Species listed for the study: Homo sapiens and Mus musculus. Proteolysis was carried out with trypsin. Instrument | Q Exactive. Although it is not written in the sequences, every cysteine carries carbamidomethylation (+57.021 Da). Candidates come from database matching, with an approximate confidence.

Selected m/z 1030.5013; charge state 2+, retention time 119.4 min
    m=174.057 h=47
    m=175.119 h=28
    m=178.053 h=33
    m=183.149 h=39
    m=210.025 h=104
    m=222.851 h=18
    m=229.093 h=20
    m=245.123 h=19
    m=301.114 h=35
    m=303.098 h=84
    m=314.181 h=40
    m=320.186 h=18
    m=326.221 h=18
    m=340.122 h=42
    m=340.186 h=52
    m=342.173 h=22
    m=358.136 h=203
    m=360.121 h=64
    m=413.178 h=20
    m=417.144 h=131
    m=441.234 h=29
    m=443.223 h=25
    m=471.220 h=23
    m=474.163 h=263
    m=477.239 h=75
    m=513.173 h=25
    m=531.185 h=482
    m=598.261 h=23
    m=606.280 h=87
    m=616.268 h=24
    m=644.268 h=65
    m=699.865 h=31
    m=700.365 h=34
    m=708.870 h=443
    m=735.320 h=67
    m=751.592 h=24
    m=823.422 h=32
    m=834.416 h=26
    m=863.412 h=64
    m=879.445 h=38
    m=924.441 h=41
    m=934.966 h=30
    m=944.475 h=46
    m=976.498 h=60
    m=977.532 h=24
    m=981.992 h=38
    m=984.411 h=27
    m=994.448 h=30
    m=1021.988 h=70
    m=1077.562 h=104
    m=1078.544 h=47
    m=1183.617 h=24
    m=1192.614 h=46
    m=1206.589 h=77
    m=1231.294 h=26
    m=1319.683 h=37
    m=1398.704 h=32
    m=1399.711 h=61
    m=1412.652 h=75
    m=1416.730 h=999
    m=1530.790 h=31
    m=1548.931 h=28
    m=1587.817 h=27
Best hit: (ac)-MEGGGGIPLETLKEESQSR - very strong
Mods: acetylation on the N-terminus
Formula: C85H142N24O33S
Precursor error: -0.6 ppm
Matched intensity: 75%
Cleavages seen: 16 of 18
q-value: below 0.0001
Protein: ATP synthase subunit C lysine N-methyltransferase (ATPSCKMT, Q6P4H8)
Protein's organism: Homo sapiens
Neutral mass: 2058.988 Da
Interpreted peaks:
* 175.119 = y1
* 477.239 = y4
* 606.280 = y5
* 735.320 = y6
* 863.412 = y7
* 976.498 = y8
* 1077.562 = y9
* 1206.589 = y10
* 1319.683 = y11
* 1416.730 = y12
* 708.870 = y12(2+)
* 879.445 = y17(2+)
* 174.057 = b1
* 303.098 = b2
* 360.121 = b3
* 417.144 = b4
* 474.163 = b5
* 531.185 = b6
* 644.268 = b7
* 245.123 = y2-NH3
* 1398.704 = y12-H2O
* 1399.711 = y12-NH3
* 699.865 = y12-H2O(2+)
* 700.365 = y12-NH3(2+)
* 934.966 = y18-H2O(2+)
* 513.173 = b6-H2O
* 616.268 = a7
* 1021.988 = p-NH3(2+)
* 229.093 = int. GGGG
* 301.114 = int. EGGG
* 340.186 = int. PLE
* 441.234 = int. PLET